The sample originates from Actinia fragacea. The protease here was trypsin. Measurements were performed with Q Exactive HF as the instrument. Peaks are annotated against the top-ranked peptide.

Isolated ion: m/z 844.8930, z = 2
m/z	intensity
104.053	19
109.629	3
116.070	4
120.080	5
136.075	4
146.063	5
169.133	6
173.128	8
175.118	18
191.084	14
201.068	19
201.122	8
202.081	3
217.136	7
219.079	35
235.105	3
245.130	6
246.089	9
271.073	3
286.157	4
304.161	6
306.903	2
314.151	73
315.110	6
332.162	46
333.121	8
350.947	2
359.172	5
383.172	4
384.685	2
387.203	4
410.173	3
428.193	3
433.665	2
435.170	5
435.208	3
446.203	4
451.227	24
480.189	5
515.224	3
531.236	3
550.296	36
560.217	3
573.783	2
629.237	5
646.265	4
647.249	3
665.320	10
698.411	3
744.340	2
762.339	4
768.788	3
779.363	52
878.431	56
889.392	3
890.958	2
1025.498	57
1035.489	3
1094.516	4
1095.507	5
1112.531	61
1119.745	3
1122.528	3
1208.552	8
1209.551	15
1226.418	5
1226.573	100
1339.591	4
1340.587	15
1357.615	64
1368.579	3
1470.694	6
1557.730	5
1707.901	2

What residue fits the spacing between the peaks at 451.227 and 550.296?
Gap: 99.069 | Match: valine (V) | Residue mass: 99.068

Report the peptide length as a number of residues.
14 residues long.

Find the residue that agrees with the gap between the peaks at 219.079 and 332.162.
The step is 113.083; leucine or isoleucine (L/I) has residue mass 113.084 and matches it.

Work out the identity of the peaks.
175.118  y1
304.161  y2
451.227  y3
550.296  y4
665.320  y5
779.363  y6
878.431  y7
1025.498  y8
1112.531  y9
1226.573  y10
1357.615  y11
1470.694  y12
1557.730  y13
219.079  b2
332.162  b3
762.339  y6-NH3
1094.516  y9-H2O
1095.507  y9-NH3
1208.552  y10-H2O
1209.551  y10-NH3
1339.591  y11-H2O
1340.587  y11-NH3
201.068  b2-H2O
314.151  b3-H2O
560.217  b5-NH3
646.265  b6-H2O
647.249  b6-NH3
1368.579  b12-NH3
191.084  a2
173.128  int. SI-CO
201.122  int. SI
202.081  int. NS
217.136  int. IM-CO
235.105  int. SF
245.130  int. IM
246.089  int. MN
315.110  int. MNS-H2O
333.121  int. MNS
359.172  int. IMN
446.203  int. SIMN
480.189  int. MNSF
104.053  immonium M
120.080  immonium F

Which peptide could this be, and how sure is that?
MSIMNSFVNDVFER (prob. 0.99)

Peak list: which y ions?
y1, y2, y3, y4, y5, y6, y7, y8, y9, y10, y11, y12 and y13.

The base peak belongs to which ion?
m/z 1226.573 is labelled y10, which refers to the last 10 residues (NSFVNDVFER), charge 1+.

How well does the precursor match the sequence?
Computed m/z 844.8922, giving +1.0 ppm error.